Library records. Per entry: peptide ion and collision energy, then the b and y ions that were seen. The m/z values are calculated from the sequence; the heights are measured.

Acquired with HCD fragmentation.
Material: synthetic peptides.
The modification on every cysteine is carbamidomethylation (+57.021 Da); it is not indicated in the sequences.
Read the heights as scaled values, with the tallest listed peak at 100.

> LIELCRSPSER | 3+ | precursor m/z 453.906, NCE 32
-----
(175.119;15) y1;
(227.175;5) b2;
(366.193;2) y6^2;
(446.209;5) y7^2;
(488.246;5) y4;
(502.751;20) y8^2;
(567.272;100) y9^2;
(575.278;6) y5;
(623.814;35) y10^2
-----

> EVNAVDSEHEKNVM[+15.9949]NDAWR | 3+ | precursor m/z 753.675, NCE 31
-----
(175.119;11) y1;
(229.118;26) b2;
(343.161;24) b3;
(361.198;4) y2;
(414.198;21) b4;
(432.235;30) y3;
(454.208;1) y7^2;
(513.267;2) b5;
(547.262;5) y4;
(575.277;4) y9^2;
(639.798;6) y10^2;
(661.305;16) y5;
(708.328;24) y11^2;
(772.849;6) y12^2;
(808.341;21) y6;
(816.365;35) y13^2;
(873.879;100) y14^2;
(907.409;9) y7;
(914.394;5) b16^2;
(923.413;62) y15^2;
(958.931;36) y16^2;
(1015.953;64) y17^2;
(1021.452;17) y8;
(1149.547;10) y9;
(1278.590;6) y10;
(1415.648;1) y11
-----

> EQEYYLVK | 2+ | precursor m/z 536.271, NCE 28
-----
(147.113;71) y1;
(246.181;67) y2;
(258.108;16) b2;
(343.200;1) y5^2;
(359.265;77) y3;
(387.151;2) b3;
(471.750;2) y7^2;
(522.329;98) y4;
(685.392;73) y5;
(814.435;100) y6;
(942.493;2) y7
-----

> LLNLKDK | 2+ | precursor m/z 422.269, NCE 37
-----
(147.113;29) y1;
(227.175;35) b2;
(262.140;88) y2;
(309.184;4) y5^2;
(341.218;28) b3;
(365.727;7) y6^2;
(390.235;93) y3;
(454.302;1) b4;
(503.319;55) y4;
(617.362;100) y5;
(730.446;48) y6
-----

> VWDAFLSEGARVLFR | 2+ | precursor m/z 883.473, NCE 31
-----
(175.119;22) y1;
(286.155;8) b2;
(322.187;3) y2;
(401.182;14) b3;
(409.753;8) y7^2;
(435.271;4) y3;
(472.219;8) b4;
(517.791;1) y9^2;
(534.340;4) y4;
(574.333;3) y10^2;
(619.287;5) b5;
(647.867;3) y11^2;
(683.385;100) y12^2;
(732.372;5) b6;
(740.899;10) y13^2;
(818.500;9) y7;
(833.939;8) y14^2;
(1034.574;4) y9;
(1147.658;4) y10;
(1232.606;2) b11;
(1591.827;5) b14
-----

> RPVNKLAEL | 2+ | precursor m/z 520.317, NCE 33
-----
(132.102;26) y1;
(254.161;12) b2;
(261.145;19) y2;
(298.187;8) b5^2;
(332.182;16) y3;
(353.230;29) b3;
(354.729;42) b6^2;
(390.248;81) b7^2;
(442.266;8) y8^2;
(445.266;4) y4;
(454.769;91) b8^2;
(467.272;52) b4;
(573.361;4) y5;
(595.367;100) b5;
(687.404;4) y6;
(708.452;97) b6;
(779.489;81) b7;
(883.525;8) y8;
(908.531;16) b8
-----

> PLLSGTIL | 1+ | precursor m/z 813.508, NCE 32
-----
(211.144;100) b2;
(245.186;11) y2;
(324.228;62) b3;
(411.260;35) b4;
(468.282;16) b5;
(490.287;7) y5;
(569.329;53) b6;
(603.371;11) y6;
(682.413;23) b7
-----

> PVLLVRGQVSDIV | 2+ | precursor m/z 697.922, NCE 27
-----
(118.086;3) y1;
(197.128;23) b2;
(231.170;8) y2;
(310.213;14) b3;
(423.297;6) b4;
(432.277;3) b8^2;
(433.229;2) y4;
(481.811;7) b9^2;
(522.365;3) b5;
(525.327;4) b10^2;
(582.840;100) b11^2;
(639.382;10) b12^2;
(678.466;5) b6;
(717.378;1) y7;
(863.546;8) b8;
(873.479;4) y8;
(962.615;12) b9;
(972.547;8) y9;
(1049.647;5) b10;
(1085.631;8) y10;
(1164.674;32) b11;
(1198.715;17) y11;
(1277.758;3) b12;
(1297.784;2) y12
-----

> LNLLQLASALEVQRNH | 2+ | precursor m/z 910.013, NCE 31
-----
(156.077;18) y1;
(228.134;82) b2;
(270.120;6) y2;
(341.218;100) b3;
(426.221;12) y3;
(454.302;22) b4;
(554.279;19) y4;
(582.361;21) b5;
(619.336;3) y11^2;
(653.348;18) y5;
(683.365;8) y12^2;
(695.445;11) b6;
(739.907;10) y13^2;
(766.482;6) b7;
(782.390;21) y6;
(796.449;8) y14^2;
(895.474;24) y7;
(924.551;2) b9;
(966.512;22) y8;
(1053.544;50) y9;
(1124.581;58) y10;
(1166.678;1) b11;
(1237.665;41) y11;
(1365.723;30) y12;
(1478.807;7) y13;
(1549.906;1) b14;
(1663.949;2) b15
-----

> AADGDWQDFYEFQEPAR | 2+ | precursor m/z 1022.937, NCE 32
-----
(143.081;16) b2;
(175.119;19) y1;
(246.156;3) y2;
(258.108;10) b3;
(343.209;100) y3;
(430.157;37) b5;
(472.251;32) y4;
(600.310;29) y5;
(616.236;17) b6;
(744.295;6) b7;
(747.378;56) y6;
(859.322;5) b8;
(876.421;51) y7;
(1006.390;3) b9;
(1039.484;56) y8;
(1186.553;48) y9;
(1301.580;67) y10;
(1429.638;33) y11;
(1615.718;10) y12;
(1730.745;2) y13
-----

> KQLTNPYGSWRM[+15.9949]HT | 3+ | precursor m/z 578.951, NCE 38
-----
(120.066;16) y1;
(129.066;15) y2^2;
(257.124;16) y2;
(257.161;16) b2;
(293.171;2) b5^2;
(370.245;15) b3;
(404.160;4) y3;
(417.190;2) y6^2;
(445.701;5) y7^2;
(471.293;11) b4;
(527.232;7) y8^2;
(560.261;7) y4;
(575.759;31) y9^2;
(585.336;100) b5;
(632.780;5) y10^2;
(683.304;5) y11^2;
(746.340;7) y5;
(808.394;5) b13^2;
(833.372;9) y6;
(890.394;42) y7;
(1053.457;9) y8;
(1150.510;11) y9
-----

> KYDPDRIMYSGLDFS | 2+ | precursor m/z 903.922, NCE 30
-----
(253.118;27) y2;
(292.166;9) b2;
(407.193;52) b3;
(591.784;6) b9^2;
(635.300;11) b10^2;
(663.811;14) b11^2;
(720.353;17) b12^2;
(775.373;6) b6;
(777.867;100) b13^2;
(851.401;28) b14^2;
(888.457;7) b7;
(1019.498;14) b8;
(1182.561;13) b9;
(1188.572;7) y10;
(1269.593;6) b10;
(1326.615;10) b11;
(1400.651;47) y12;
(1439.699;9) b12;
(1515.678;11) y13;
(1554.726;17) b13;
(1678.742;7) y14
-----

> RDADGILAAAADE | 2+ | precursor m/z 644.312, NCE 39
-----
(148.060;34) y1;
(263.087;53) y2;
(272.135;6) b2;
(314.656;6) b6^2;
(334.124;7) y3;
(343.172;3) b3;
(371.198;41) b7^2;
(406.717;24) b8^2;
(442.235;5) b9^2;
(458.199;44) b4;
(515.221;19) b5;
(628.305;100) b6;
(741.389;69) b7;
(812.426;55) b8;
(883.463;30) b9;
(954.500;14) b10;
(1025.537;4) b11;
(1140.564;4) b12
-----